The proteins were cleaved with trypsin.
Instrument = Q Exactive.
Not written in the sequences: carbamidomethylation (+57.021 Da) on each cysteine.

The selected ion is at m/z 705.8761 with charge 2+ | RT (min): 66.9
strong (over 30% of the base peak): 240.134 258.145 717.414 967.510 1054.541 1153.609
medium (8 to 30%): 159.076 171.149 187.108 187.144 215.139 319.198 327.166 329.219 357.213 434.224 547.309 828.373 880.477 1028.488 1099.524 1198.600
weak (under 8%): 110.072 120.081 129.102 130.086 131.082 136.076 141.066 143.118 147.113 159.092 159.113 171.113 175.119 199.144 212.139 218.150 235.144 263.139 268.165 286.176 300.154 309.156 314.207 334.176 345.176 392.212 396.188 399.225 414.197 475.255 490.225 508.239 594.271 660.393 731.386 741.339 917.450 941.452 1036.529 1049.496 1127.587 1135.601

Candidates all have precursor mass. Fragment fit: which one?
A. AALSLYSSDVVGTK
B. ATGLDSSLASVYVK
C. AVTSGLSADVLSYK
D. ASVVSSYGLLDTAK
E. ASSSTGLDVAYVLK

Answer: D
Matched b and y ions: 1 for A, 1 for B, 2 for C, 14 for D and 2 for E.

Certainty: 0.99
Interpreted peaks:
mz,ion
147.11,y_1
218.15,y_2
319.20,y_3
434.22,y_4
547.31,y_5
660.39,y_6
717.41,y_7
880.48,y_8
967.51,y_9
1054.54,y_10
1153.61,y_11
159.08,b_2
258.15,b_3
357.21,b_4
129.10,y_1-H2O
130.09,y_1-NH3
475.26,y_9-H2O²⁺
1036.53,y_10-H2O
1135.60,y_11-H2O
141.07,b_2-H2O
240.13,b_3-H2O
131.08,a_2
329.22,a_4
143.12,int GL-CO
159.11,int SV-CO
171.11,int GL
171.15,int VV-CO
187.11,int SV
199.14,int VV
268.17,int SVV-H2O
286.18,int SVV
334.18,int YGL
399.23,int GLLD
136.08,Imm-Y